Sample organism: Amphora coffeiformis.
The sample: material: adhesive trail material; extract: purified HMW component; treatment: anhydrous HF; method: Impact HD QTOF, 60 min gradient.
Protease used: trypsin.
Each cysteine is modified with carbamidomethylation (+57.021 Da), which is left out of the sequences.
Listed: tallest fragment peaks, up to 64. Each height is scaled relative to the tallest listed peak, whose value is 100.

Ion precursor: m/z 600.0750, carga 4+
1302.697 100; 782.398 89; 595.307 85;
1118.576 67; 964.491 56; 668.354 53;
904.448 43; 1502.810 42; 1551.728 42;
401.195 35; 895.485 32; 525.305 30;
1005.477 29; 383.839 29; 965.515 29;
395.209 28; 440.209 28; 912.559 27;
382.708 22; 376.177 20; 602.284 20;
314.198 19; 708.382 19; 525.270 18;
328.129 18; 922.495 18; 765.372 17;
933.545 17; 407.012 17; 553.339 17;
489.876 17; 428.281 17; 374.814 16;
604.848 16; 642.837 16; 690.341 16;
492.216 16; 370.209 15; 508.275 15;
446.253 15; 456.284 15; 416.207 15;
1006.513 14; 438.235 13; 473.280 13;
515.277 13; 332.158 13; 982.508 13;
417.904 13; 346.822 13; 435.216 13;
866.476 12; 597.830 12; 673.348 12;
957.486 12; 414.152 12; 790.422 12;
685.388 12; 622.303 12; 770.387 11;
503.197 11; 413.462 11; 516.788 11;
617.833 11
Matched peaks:
mz,ion
395.209,y8^2
904.448,y9
1005.477,y10
1118.576,y11
595.307,y12^2
1302.697,y13
708.382,y14^2
1502.810,y15
456.284,b4
553.339,b5
668.354,b6
782.398,b7
895.485,b8
982.508,b9
604.848,b11^2
642.837,y13-H2O^2
765.372,b7-NH3
964.491,b9-H2O
428.281,a4
440.209,internal LPDN
Peptide candidates:
1) KVDLPDNLSIIALTN(deam)GRGDGTVK: highly likely
Chemical formula: C103H177N29O36
Theoretical neutral mass: 2396.2911 Da
Precursor mass error: -8.4 ppm
Intensity explained: 51%
From protein: VWFD domain-containing protein (A0A516EZ61)
Protein's organism: Amphora coffeiformis
Neutral mass: 2396.271 Da